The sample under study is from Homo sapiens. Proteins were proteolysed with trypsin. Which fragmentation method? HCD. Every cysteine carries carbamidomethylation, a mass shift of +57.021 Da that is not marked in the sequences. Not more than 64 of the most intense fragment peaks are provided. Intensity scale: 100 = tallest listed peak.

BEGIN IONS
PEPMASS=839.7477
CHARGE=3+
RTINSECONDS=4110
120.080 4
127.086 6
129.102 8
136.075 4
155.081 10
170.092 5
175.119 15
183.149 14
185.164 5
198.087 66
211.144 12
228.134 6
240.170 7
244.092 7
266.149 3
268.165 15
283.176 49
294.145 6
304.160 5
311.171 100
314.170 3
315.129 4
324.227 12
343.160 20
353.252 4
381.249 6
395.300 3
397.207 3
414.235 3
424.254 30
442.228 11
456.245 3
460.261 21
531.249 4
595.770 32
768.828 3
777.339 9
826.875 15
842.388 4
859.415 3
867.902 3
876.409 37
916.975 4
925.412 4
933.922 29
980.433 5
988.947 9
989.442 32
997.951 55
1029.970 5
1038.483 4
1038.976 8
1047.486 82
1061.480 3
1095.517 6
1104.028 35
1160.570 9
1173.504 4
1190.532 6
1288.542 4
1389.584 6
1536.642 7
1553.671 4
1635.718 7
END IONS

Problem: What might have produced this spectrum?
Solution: [Carbamyl]-GPLLVQDVVFTDEMAHFDRER
Probability: 0.99

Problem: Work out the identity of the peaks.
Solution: 175.119 (y1+), 304.160 (y2+), 460.261 (y3+), 859.415 (y6+), 531.249 (y8++), 1190.532 (y9+), 595.770 (y9++), 1553.671 (y12+), 777.339 (y12++), 826.875 (y13++), 876.409 (y14++), 933.922 (y15++), 997.951 (y16++), 1047.486 (y17++), 1104.028 (y18++), 1160.570 (y19++), 198.087 (b2+), 311.171 (b3+), 424.254 (b4+), 842.388 (y6-NH3+), 1173.504 (y9-NH3+), 1288.542 (y10-NH3+), 1389.584 (y11-NH3+), 1536.642 (y12-NH3+), 768.828 (y12-NH3++), 1635.718 (y13-NH3+), 867.902 (y14-NH3++), 925.412 (y15-NH3++), 988.947 (y16-H2O++), 989.442 (y16-NH3++), 1038.483 (y17-H2O++), 1038.976 (y17-NH3++), 1095.517 (y18-NH3++), 170.092 (a2+), 283.176 (a3+), 183.149 (internal PL-CO), 211.144 (internal PL), 228.134 (internal VQ), 244.092 (internal QD), 314.170 (internal DVV), 324.227 (internal PLL), 343.160 (internal VQD), 442.228 (internal VQDV), 456.245 (internal LVQD), 120.080 (F immonium)

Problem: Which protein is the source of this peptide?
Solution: Catalase (CAT, P04040), residues 48 to 68.